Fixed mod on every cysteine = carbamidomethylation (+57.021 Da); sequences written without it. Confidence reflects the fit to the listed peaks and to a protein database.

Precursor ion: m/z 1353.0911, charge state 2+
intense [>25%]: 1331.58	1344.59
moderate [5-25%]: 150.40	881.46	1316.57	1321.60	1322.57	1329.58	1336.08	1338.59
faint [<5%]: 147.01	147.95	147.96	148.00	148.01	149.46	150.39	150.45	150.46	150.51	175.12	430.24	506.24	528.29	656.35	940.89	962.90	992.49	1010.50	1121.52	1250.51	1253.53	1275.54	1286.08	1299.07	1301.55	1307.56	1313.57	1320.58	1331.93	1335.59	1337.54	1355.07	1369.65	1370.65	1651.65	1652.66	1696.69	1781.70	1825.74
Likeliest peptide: GIFGMIYPGCPSTFEEPQQPQQR with a calcium ion in place of two protons (+37.947 Da) (unlocalised) (confidence 40%); or another sequence or form (confidence 60%)
Precursor neutral mass: 2704.168 Da
Matched peaks:
m/z 175.12: y1
m/z 528.29: y4
m/z 656.35: y5
m/z 881.46: y7
m/z 1010.50: y8
m/z 506.24: b5
m/z 992.49: y8-H2O
m/z 1344.59: p-NH3++

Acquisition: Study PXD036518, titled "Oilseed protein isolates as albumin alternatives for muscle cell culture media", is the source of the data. Sample conditions: organism: Glycine max; material: soybean protein isolate; extract: alkaline extraction, acid precipitation, soluble at pH 7.2, ultrafiltration 3 kDa. The peptides come from proteins digested with trypsin. Run on Orbitrap Exploris 480, fragmented with HCD.